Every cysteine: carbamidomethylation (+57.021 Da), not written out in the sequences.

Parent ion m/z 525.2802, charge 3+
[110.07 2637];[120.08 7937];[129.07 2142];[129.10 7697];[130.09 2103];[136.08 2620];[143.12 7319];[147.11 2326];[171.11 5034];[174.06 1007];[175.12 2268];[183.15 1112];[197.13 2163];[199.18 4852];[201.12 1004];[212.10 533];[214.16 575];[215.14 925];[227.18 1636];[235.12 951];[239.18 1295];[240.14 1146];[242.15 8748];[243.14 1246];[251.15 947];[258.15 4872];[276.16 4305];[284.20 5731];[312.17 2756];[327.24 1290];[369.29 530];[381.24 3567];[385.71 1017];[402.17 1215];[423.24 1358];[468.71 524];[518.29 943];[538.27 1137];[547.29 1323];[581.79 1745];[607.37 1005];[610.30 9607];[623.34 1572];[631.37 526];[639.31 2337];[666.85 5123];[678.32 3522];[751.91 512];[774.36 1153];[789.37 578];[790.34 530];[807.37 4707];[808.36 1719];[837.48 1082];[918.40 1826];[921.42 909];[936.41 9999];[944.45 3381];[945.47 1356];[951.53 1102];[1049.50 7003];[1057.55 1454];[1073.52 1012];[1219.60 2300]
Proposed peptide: AGLLGLLEEMRDEK
Estimated confidence: high
Other possibilities: none
Theoretical neutral mass: 1572.8181 Da; Mass error: +0.4 ppm; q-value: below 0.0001; Observed mass: 1572.819 Da; Order taken from the database: R11-D12
Ion assignments:
147.11	y(1)
276.16	y(2)
547.29	y(4)
678.32	y(5)
807.37	y(6)
936.41	y(7)
468.71	y(7)++
1049.50	y(8)
581.79	y(9)++
1219.60	y(10)
610.30	y(10)++
666.85	y(11)++
751.91	y(13)++
129.07	b(2)
242.15	b(3)
129.10	y(1)-H2O
130.09	y(1)-NH3
258.15	y(2)-H2O
790.34	y(6)-NH3
918.40	y(7)-H2O
214.16	a(3)
143.12	int. GL-CO
171.11	int. GL
199.18	int. LL-CO
215.14	int. LE-CO
227.18	int. LL
243.14	int. LE
284.20	int. GLL

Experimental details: Origin (species): Homo sapiens. Sample details: material: cell-derived xenograft tumor; extract: HA-agarose immunoprecipitate, tryptic digest. The enzyme used for digestion was trypsin. Setup: Q Exactive HF, HCD.